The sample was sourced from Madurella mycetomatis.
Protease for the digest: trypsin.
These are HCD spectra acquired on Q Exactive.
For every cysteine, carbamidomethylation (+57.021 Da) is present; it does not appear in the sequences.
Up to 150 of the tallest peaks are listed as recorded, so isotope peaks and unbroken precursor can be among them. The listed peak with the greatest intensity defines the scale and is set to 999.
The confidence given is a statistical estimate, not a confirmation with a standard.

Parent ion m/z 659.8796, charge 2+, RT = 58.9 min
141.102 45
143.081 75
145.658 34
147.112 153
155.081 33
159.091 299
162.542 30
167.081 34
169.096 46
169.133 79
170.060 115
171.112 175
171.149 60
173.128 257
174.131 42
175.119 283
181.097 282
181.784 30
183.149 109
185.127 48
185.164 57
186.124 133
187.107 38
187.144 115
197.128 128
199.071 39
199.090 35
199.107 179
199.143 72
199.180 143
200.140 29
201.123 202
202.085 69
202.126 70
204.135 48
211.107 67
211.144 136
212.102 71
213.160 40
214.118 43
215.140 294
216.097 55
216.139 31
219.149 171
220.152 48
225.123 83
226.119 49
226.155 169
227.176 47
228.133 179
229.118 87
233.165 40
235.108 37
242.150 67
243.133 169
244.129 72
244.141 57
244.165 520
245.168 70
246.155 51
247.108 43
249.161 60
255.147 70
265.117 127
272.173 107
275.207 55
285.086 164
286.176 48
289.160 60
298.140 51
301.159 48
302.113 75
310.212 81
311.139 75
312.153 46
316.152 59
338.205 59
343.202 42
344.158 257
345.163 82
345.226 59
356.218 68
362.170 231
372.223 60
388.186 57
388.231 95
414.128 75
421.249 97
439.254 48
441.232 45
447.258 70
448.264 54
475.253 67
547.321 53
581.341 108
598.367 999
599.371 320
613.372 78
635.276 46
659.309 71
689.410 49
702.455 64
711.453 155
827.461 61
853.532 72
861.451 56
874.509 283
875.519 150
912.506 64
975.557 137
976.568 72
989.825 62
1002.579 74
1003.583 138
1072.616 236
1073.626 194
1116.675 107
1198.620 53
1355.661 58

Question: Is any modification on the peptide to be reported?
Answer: Nope.

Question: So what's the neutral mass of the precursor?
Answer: 1317.745 Da, from (m/z − 1.00728) × 2.

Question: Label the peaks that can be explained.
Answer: 175.119 = y1 +R, 289.160 = y2 +N, 388.231 = y3 +V, 598.367 = y5 +PI, 711.453 = y6 +I, 874.509 = y7 +Y, 975.557 = y8 +T, 1072.616 = y9 +P, 581.341 = y5-NH3, 219.149 = a2, 310.212 = internal PIV, 344.158 = internal PTY-H2O, 362.170 = internal PTY, 475.253 = internal PTYI, 220.152 = a2 13C, 345.163 = internal PTY-H2O 13C, 599.371 = y5 13C, 875.519 = y7 13C, 976.568 = y8 13C, 1073.626 = y9 13C

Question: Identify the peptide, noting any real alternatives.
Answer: {"FVPTYIPIVNR": "secure, 99%"}

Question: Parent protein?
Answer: coproporphyrinogen oxidase (MMYC01_202131, A0A175WB19), residues 312 to 322.

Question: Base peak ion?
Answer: The annotation at m/z 598.367 is y5, which stands for the last 5 residues (PIVNR), charge 1+.

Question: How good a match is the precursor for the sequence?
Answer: +0.1 ppm, based on a calculated m/z of 659.8795.